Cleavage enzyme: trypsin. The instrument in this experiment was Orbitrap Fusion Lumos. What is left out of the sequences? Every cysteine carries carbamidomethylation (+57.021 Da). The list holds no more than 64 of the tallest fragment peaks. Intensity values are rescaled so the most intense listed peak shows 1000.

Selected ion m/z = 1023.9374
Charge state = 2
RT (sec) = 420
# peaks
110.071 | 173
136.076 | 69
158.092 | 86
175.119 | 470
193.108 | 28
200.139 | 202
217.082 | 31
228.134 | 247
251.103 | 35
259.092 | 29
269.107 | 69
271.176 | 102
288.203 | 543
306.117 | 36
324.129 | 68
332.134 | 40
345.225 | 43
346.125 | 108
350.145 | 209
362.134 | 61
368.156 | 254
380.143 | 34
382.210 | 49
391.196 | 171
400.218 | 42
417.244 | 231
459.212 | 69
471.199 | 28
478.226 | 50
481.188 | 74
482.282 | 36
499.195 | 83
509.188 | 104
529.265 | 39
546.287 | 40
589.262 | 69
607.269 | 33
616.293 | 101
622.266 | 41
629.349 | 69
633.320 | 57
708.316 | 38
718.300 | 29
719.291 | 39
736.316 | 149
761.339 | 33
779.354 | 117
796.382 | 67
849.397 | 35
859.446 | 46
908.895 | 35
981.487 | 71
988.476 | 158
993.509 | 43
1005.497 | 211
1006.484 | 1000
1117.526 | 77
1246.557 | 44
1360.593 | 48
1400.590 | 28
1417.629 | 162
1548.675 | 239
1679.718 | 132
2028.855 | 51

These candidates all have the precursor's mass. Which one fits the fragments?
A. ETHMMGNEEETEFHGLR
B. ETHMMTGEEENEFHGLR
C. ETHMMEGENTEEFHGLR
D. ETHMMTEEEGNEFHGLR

Best fit: A
Looking at matched b and y ions, we get 16 for A, 11 for B, 13 for C and 11 for D.

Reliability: 0.99
Assignments: 110.071 is immonium H; 158.092 is y1-NH3; 175.119 is y1; 259.092 is internal EE; 269.107 is internal HM; 271.176 is y2-NH3; 288.203 is y2; 345.225 is y3; 350.145 is b3-H2O; 368.156 is b3; 471.199 is a4; 481.188 is b4-H2O; 482.282 is y4; 499.195 is b4; 629.349 is y5; 859.446 is y7; 908.895 is y15(2+); 988.476 is y8; 1117.526 is y9; 1246.557 is y10; 1360.593 is y11; 1400.590 is y12-NH3; 1417.629 is y12; 1548.675 is y13; 1679.718 is y14